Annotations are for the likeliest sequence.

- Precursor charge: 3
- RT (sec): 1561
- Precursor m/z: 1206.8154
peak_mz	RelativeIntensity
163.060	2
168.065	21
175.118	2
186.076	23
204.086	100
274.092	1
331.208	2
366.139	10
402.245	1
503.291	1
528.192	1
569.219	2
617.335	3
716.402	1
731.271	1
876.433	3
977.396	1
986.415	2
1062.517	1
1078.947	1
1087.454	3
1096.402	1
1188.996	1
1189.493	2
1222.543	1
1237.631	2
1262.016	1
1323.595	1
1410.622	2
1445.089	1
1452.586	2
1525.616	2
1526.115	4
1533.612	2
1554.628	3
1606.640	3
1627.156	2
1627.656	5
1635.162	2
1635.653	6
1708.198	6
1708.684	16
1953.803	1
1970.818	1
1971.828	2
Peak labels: none made
Proposed sequence: unidentified

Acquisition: The protein sample was treated with trypsin for digestion. Fragmentation method: HCD.